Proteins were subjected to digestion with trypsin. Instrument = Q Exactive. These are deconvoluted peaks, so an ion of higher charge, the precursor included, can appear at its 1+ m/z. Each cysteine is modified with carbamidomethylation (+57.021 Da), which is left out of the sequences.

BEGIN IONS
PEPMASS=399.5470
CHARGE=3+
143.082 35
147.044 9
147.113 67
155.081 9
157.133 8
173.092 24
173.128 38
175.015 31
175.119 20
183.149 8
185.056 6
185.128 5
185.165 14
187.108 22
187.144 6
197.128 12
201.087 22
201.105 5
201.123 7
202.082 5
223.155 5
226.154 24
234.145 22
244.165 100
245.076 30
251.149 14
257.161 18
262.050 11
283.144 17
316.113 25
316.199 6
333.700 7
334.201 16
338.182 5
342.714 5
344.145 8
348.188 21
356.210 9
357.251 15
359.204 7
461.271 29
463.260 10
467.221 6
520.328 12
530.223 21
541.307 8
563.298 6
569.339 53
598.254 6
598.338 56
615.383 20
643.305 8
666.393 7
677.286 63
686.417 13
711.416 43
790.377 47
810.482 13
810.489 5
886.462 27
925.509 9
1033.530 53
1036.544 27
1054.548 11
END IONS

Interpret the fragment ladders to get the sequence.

The precursor sits at m/z 399.5470 with charge 3+, so the neutral mass is 1195.619 Da.

From the C-terminus, the y series, with water plus one proton (19.018) as its origin:
y1 147.113: +128.095 = K
y2 234.145: +87.032 = S
y3 348.188: +114.043 = N
y4 461.271: +113.083 = L/I
y5 598.338: +137.067 = H
y6 711.416: +113.078 = L/I
y7 810.482: +99.066 = V
y8 925.509: +115.027 = D
y9 1054.548: +129.039 = E
Delta (MH+ - last y): 142.08 = tentatively A + A

Combined: <gap 142.08>EDVLHLNSK. These steps give only the mass of each gap. L stands for leucine or isoleucine, which have the same mass.

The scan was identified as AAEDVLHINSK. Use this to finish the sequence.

AA weighs 142.074, for the gap of 142.08.
Whole peptide: calculated 1195.620 Da, measured 1195.619.

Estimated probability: 0.99
Labelled peaks: 143.082 -> b2, 147.113 -> y1, 234.145 -> y2, 316.113 -> int. AED, 344.145 -> int. EDV, 348.188 -> y3, 356.210 -> y6^2+, 461.271 -> y4, 463.260 -> y8^2+, 563.298 -> y10^2+, 598.338 -> y5, 711.416 -> y6, 810.482 -> y7, 925.509 -> y8, 1036.544 -> y9-H2O, 1054.548 -> y9